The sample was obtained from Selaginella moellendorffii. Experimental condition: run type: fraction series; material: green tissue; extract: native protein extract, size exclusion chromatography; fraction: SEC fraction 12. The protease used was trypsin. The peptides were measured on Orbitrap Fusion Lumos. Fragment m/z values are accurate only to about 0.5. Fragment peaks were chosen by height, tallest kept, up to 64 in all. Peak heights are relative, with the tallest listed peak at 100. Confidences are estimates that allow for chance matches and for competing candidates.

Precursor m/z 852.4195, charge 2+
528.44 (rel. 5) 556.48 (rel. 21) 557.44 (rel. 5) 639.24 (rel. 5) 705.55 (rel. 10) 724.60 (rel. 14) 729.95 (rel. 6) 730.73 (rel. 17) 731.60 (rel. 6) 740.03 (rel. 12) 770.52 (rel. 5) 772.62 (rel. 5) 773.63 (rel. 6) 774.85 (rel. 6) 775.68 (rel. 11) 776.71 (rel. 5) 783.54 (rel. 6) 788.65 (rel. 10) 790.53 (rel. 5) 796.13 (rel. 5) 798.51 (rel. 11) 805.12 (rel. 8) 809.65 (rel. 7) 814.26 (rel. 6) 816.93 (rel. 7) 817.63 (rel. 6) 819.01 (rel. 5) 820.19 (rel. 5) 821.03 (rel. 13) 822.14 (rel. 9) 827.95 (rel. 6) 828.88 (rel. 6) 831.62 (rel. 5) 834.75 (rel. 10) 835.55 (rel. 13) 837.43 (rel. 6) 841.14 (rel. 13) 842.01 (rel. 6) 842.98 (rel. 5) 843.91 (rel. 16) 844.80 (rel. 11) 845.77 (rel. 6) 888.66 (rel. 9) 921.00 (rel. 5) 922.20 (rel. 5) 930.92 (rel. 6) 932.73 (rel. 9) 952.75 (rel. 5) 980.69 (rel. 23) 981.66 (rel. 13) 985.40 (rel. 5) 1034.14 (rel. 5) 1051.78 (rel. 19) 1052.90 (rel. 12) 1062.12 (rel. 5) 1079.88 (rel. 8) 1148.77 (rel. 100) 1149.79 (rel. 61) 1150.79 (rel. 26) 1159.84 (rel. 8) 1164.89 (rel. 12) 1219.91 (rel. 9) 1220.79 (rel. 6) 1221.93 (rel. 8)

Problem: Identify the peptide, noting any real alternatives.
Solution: IIEEAPAPLMSDDFR
ID confidence: confident, 99%
Alternative assignments: -

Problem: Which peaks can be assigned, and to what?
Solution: [(770.52, "y6+"), (980.69, "y8+"), (1051.78, "y9+"), (1148.77, "y10+"), (1219.91, "y11+"), (796.13, "y14++"), (556.48, "b5+"), (724.60, "b7+"), (528.44, "a5+"), (843.91, "precursor-H2O++"), (557.44, "b5+ M+1"), (981.66, "y8+ M+1"), (1052.90, "y9+ M+1"), (1149.79, "y10+ M+1"), (1220.79, "y11+ M+1")]

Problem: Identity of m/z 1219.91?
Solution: m/z 1219.91 is assigned as y11+, that is, the last 11 residues (APAPLMSDDFR), charge 1+.

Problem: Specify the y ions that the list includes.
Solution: y6, y8, y9, y10, y11 and y14.